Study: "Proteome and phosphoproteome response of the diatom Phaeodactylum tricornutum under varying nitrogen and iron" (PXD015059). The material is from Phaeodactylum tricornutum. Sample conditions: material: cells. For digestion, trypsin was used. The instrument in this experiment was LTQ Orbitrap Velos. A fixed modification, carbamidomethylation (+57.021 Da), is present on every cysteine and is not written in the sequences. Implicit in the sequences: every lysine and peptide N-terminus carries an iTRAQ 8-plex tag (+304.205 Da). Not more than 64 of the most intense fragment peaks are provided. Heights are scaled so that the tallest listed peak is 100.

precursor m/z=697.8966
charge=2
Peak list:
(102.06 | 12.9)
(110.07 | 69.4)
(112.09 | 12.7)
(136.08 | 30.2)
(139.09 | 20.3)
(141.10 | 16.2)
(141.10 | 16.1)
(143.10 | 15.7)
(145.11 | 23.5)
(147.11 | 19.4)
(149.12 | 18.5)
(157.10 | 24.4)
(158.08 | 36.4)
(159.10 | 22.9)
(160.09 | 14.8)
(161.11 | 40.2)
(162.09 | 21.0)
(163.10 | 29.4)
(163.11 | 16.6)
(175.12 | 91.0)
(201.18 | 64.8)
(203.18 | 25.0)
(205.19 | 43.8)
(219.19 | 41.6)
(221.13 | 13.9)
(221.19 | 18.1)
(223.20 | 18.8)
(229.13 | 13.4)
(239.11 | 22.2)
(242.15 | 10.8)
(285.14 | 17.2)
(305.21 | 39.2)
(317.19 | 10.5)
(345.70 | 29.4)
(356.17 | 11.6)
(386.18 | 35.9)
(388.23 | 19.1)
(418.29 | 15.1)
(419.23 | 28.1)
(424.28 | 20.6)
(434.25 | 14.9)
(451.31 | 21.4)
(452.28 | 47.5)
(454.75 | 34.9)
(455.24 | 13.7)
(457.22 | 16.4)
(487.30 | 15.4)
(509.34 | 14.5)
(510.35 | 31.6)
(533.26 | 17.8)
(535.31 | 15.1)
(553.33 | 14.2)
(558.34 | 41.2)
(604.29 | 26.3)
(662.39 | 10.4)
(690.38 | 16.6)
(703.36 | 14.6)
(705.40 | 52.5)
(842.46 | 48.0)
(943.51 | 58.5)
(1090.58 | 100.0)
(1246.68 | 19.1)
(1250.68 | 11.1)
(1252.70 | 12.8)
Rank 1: FTHFAVAAAR
Confidence: 0.99
Next best: none found
PTMs: only the fixed ones
Monoisotopic mass: 1393.7773 Da
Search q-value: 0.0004
Protein match: Nodulation protein E (KASII, A0A1P8BJW1)
Position in protein: 139-148
Organism: Phaeodactylum tricornutum
Residues whose order the peaks leave open: none
Peak assignments:
110.07 → immonium H
112.09 → immonium R-NH3
175.12 → y1
229.13 → y2-NH3
242.15 → int. AVA
317.19 → y3
356.17 → int. HFA
386.18 → int. THF
388.23 → y4
424.28 → a1
452.28 → b1
454.75 → b5²⁺
457.22 → int. THFA
487.30 → y5
535.31 → b2-H2O
553.33 → b2
558.34 → y6
662.39 → a3
690.38 → b3
705.40 → y7
842.46 → y8
943.51 → y9